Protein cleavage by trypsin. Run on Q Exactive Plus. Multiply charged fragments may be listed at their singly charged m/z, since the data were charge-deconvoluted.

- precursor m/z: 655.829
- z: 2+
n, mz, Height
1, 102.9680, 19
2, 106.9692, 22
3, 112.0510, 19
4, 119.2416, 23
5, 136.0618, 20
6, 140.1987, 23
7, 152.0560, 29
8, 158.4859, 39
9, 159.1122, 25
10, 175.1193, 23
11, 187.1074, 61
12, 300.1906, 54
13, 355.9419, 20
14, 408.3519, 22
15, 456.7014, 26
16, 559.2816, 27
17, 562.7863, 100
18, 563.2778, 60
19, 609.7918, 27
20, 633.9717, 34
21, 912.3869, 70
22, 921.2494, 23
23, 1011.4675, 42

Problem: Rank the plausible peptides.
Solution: SVIVC[+57.0215]NGYKDR, 99%

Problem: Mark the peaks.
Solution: 159.11 = a2; 175.12 = y1; 187.11 = b2; 300.19 = b3; 456.70 = y7²⁺; 559.28 = b5; 562.79 = y9²⁺; 912.39 = y7; 1011.47 = y8

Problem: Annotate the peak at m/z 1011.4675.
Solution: The ion y8 accounts for m/z 1011.4675: the last 8 residues (VCNGYKDR), charge 1+.

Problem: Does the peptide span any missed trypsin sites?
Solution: missed=1; after K9.

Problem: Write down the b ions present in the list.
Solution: b2, b3 and b5.

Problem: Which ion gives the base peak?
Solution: The signal at m/z 562.7863 is annotated y9²⁺: the last 9 residues (IVCNGYKDR), charge 2+.